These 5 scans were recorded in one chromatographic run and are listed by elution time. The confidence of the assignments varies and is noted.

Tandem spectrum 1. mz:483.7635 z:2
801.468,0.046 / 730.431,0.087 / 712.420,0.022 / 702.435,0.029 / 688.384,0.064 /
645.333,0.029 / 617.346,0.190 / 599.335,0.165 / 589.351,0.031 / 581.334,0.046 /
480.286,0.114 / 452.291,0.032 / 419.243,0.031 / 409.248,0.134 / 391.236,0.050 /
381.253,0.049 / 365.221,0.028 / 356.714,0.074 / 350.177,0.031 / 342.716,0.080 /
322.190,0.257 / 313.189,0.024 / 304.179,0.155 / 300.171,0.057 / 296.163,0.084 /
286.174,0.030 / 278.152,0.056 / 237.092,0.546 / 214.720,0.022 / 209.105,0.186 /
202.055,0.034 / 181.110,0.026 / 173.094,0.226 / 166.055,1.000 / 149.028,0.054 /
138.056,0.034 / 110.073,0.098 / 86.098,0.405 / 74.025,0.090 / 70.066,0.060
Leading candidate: HAIPPTLAM[+15.9949] (fairly high)
PTMs: oxidation on M9 | Calculated mass: 965.5004 Da | From protein: CCR4-NOT transcription complex subunit 1 (CNOT1, A5YKK6) | Order not shown by the fragments: H1-A2, P5-T6
Interpreted peaks: immonium P at 70.066, immonium L/I at 86.098, immonium H at 110.073, y1 at 166.055, y2-CH4SO at 173.094, a2 at 181.110, b2 at 209.105, y2 at 237.092, PPT-H2O internal at 278.152, y3-CH4SO at 286.174, PPT internal at 296.163, b6-H2O++ at 300.171, b3-H2O at 304.179, b3 at 322.190, y3 at 350.177, b7-H2O++ at 356.714, IPPT internal at 409.248, b4 at 419.243, PPTLA internal at 480.286, y6-CH4SO at 581.334, a6 at 589.351, b6-H2O at 599.335, b6 at 617.346, y6 at 645.333, a7 at 702.435, b7-H2O at 712.420, b7 at 730.431, b8 at 801.468

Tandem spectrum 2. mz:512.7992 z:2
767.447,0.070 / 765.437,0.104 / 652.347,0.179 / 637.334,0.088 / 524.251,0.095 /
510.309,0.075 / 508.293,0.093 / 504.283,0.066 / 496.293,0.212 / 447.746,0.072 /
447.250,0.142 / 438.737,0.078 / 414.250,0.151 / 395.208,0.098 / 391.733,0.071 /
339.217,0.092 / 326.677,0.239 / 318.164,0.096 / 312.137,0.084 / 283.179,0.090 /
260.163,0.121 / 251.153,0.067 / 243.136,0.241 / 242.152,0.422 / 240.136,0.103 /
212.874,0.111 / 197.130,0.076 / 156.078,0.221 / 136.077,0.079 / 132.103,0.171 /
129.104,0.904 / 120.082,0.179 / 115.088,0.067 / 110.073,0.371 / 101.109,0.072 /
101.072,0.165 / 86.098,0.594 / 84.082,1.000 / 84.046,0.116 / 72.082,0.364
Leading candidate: KEASVHIQL (fairly high)
PTMs: none | Calculated mass: 1023.5713 Da | Order not shown by the fragments: K1-E2, A3-V5
Interpreted peaks: immonium V at 72.082, immonium E-H2O at 84.046, immonium K-NH3 at 84.082, immonium L/I at 86.098, immonium Q at 101.072, a1 at 101.109, immonium H at 110.073, y1 at 132.103, b2-H2O at 240.136, y2-H2O at 242.152, y2-NH3 at 243.136, HI internal at 251.153, y2 at 260.163, b6-NH3++ at 318.164, b6++ at 326.677, ASVH internal at 395.208, b8-NH3++ at 438.737, b8++ at 447.250, b8++ 13C at 447.746, precursor-NH3++ at 504.283, y4 at 510.309, b6 at 652.347, b7 at 765.437, y7 at 767.447

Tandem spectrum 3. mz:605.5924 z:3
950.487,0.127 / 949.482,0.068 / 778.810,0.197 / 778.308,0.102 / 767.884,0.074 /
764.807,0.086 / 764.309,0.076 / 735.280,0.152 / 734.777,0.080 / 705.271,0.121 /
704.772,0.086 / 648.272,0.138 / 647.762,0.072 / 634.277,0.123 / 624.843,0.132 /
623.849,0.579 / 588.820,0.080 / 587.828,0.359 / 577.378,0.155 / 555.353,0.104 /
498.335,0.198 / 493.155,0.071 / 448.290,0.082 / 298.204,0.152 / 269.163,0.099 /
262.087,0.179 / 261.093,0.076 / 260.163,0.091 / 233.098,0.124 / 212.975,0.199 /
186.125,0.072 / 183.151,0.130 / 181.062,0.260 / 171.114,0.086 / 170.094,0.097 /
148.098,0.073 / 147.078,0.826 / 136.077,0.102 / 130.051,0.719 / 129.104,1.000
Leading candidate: not identified

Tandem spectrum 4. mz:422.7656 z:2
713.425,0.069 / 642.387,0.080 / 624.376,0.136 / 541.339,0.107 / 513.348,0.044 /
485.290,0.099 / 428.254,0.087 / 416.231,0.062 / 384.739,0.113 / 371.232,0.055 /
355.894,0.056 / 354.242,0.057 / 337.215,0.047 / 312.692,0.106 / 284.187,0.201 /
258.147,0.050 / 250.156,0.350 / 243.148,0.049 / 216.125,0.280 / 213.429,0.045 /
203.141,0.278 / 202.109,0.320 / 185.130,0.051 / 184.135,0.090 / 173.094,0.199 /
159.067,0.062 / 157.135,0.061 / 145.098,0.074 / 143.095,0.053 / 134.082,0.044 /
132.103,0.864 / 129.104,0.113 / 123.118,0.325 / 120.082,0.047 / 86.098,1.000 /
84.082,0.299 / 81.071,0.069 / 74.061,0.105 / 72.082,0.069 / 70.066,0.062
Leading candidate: KELGITAL (fairly high)
PTMs: none | Calculated mass: 843.5066 Da | Order not shown by the fragments: K1-E2
Interpreted peaks: immonium T at 74.061, immonium K-NH3 at 84.082, immonium L/I at 86.098, y1 at 132.103, TA-CO internal at 145.098, TA internal at 173.094, y2-H2O at 185.130, y2 at 203.141, b2 at 258.147, b6-H2O++ at 312.692, b3 at 371.232, b4 at 428.254, a5 at 513.348, b5 at 541.339, b6-H2O at 624.376, b6 at 642.387, b7 at 713.425

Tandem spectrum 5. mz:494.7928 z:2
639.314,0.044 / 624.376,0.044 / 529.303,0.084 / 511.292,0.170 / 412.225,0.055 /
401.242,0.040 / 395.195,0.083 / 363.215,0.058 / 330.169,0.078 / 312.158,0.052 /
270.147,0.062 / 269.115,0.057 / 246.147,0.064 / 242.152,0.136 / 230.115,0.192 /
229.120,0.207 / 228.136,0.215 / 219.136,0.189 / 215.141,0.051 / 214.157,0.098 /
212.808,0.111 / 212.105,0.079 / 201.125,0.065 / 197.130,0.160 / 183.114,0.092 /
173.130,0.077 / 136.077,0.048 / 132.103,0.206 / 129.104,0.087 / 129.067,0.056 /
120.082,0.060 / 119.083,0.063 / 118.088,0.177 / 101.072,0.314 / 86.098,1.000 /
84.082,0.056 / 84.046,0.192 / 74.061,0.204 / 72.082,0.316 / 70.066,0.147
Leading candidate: unknown

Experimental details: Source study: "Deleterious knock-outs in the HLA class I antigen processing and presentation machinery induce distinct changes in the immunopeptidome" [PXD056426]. The sample was prepared from Homo sapiens. Experimental condition: strain: HAP1; material: cultured cells; extract: HLA class I immunopeptides (W6/32 immunoprecipitation). No protease was added before measurement. Setup: Q Exactive HF, HCD.